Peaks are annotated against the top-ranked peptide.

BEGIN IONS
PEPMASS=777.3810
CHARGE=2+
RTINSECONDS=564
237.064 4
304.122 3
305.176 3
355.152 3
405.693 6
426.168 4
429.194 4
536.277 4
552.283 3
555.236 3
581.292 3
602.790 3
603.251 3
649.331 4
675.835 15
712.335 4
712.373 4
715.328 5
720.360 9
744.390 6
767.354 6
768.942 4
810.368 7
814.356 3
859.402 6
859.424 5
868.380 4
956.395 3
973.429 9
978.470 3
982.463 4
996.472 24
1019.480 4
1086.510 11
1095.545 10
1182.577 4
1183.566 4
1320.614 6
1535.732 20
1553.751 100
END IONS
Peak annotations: b8++ (405.693), y13++ (720.360), y6 (744.390), b8 (810.368), y7 (859.424), b9-NH3 (956.395), b9 (973.429), y8-H2O (978.470), y8 (996.472), b10 (1086.510), y9 (1095.545), y10 (1182.577), b12 (1320.614), prec (1553.751)
Top candidate: NSGLSVHDYLYASK (prob. 0.99)
Formula: C69H104N18O23; Error: -3.0 ppm; Matched intensity: 61%; Bond coverage: 9 of 13; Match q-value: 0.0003; Measured neutral mass: 1552.747 Da; Order not fixed by the main ion series: S2-L4, Y11-A12, S13-K14

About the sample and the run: Digestion protease: trypsin.